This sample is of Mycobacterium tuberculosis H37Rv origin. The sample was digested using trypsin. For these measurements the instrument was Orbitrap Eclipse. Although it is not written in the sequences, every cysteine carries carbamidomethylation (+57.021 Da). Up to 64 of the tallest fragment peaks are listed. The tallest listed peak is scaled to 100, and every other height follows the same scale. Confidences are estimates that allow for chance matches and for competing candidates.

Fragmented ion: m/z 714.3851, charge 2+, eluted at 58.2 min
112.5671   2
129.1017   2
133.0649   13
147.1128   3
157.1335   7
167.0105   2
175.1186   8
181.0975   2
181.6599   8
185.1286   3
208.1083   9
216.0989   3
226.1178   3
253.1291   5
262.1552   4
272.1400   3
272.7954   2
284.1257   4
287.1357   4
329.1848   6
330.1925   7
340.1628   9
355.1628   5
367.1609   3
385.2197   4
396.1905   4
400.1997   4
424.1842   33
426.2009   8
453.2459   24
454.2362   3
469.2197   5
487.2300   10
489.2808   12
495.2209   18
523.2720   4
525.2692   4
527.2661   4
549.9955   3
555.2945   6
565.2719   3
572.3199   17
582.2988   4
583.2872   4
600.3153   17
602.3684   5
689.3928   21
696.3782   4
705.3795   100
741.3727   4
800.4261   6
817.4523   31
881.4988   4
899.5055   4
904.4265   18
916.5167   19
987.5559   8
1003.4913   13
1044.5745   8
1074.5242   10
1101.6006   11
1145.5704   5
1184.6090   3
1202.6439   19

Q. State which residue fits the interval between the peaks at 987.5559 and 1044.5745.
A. The gap amounts to 57.0186; the matching residue is glycine (G) at residue mass 57.0215.

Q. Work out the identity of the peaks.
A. 175.1186 is y1 | 208.1083 is b2-18 | 216.0989 is QS internal | 226.1178 is b2 | 287.1357 is TGGA internal | 367.1609 is b4-17 | 385.2197 is y3-17 | 424.1842 is b5-17 | 489.2808 is y4 | 495.2209 is b6-17 | 602.3684 is y5 | 689.3928 is y6 | 705.3795 is p-18^2+ | 800.4261 is y7-17 | 817.4523 is y7 | 916.5167 is y8 | 987.5559 is y9 | 1044.5745 is y10 | 1101.6006 is y11 | 1202.6439 is y12

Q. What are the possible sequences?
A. QPTGGAVQSLSQVR
How sure: 0.99
Alternative assignments: none close

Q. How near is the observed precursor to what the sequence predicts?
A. The m/z calculates to 714.3837, so the error is +2.0 ppm.

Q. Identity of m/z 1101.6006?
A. The ion y11 gives the peak at m/z 1101.6006; it corresponds to the last 11 residues (GGAVQSLSQVR), charge 1+.

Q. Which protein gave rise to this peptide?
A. D-glycerol 3-phosphate phosphatase (Rv1692, O33194), residues 24 to 37.